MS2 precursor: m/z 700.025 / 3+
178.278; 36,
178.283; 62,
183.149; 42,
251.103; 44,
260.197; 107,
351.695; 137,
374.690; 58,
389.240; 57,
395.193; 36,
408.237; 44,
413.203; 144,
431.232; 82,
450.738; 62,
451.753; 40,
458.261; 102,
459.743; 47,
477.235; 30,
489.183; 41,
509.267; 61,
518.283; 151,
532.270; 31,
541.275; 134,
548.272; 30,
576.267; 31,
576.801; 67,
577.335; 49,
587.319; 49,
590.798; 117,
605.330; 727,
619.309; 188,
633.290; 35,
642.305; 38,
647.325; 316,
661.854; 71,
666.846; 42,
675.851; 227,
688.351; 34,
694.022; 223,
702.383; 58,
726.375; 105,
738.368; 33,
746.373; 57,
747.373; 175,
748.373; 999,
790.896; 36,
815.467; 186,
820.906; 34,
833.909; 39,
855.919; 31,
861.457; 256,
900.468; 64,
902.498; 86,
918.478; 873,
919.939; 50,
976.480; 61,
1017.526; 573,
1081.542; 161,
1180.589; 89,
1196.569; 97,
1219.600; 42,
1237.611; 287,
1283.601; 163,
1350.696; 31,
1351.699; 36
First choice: KSELFPLSDYGLTEEEIK
How sure: 99%
Calculated mass: 2097.0518 Da; Explained intensity: 93%; Bonds covered: 14 of 17; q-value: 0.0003; Protein's organism: Bacillus subtilis; Residues whose order the peaks leave open: K1-L4
Peak annotations: {"260.197": "y2", "351.695": "b6^2+", "374.690": "y6^2+", "389.240": "y3", "408.237": "b7^2+", "413.203": "internal-PLSD", "431.232": "y7^2+", "450.738": "y8-H2O^2+", "451.753": "b8^2+", "458.261": "b4", "459.743": "y8^2+", "477.235": "internal-SELF", "489.183": "internal-TEEE", "509.267": "b9^2+", "518.283": "y4", "532.270": "y9-H2O^2+", "541.275": "y9^2+", "576.267": "internal-PLSDY", "577.335": "a5", "587.319": "b5-H2O", "590.798": "b10^2+", "605.330": "b5", "619.309": "b11^2+", "633.290": "internal-PLSDYG", "642.305": "y11^2+", "647.325": "y5", "666.846": "b12-H2O^2+", "675.851": "b12^2+", "694.022": "prec-H2O^3+", "702.383": "b6", "726.375": "b13^2+", "738.368": "y13-H2O^2+", "747.373": "y13^2+", "748.373": "y6", "790.896": "b14^2+", "815.467": "b7", "820.906": "y14^2+", "861.457": "y7", "900.468": "y8-H2O", "902.498": "b8", "918.478": "y8", "919.939": "b16^2+", "976.480": "b17^2+", "1017.526": "b9", "1081.542": "y9", "1180.589": "b10", "1196.569": "y10", "1219.600": "b11-H2O", "1237.611": "b11", "1283.601": "y11", "1350.696": "b12", "1351.699": "b12 isotope"}

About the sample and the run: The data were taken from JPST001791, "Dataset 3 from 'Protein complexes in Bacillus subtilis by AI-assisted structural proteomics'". Sample from Bacillus subtilis subsp. subtilis str. 168. In-cell crosslinking mass spectrometry with the cleavable crosslinker DSSO was used to map protein-protein interactions in Bacillus subtilis. For this dataset the soluble proteome of crosslinked cells was separated by protein size exclusion chromatography into pools, each digested, with crosslinked peptides enriched and fractionated by cation exchange and peptide size exclusion chromatography before LC-MS; results were used to validate AlphaFold-Multimer models. Cells crosslinked in suspension with DSSO, lysed; soluble proteome fractionated by protein SEC into pools; tryptic digestion; crosslinked peptides enriched by SCX and separated by peptide SEC; Orbitrap Fusion Lumos or Q Exactive HF LC-MS/MS. Recorded for this sample: strain: 168; material: cells, soluble proteome; treatment: in-cell crosslinking with DSSO; extract: crosslinked peptides enriched by cation exchange and size exclusion chromatography. Protein cleavage by trypsin. Mass spectrometer: Orbitrap Fusion Lumos.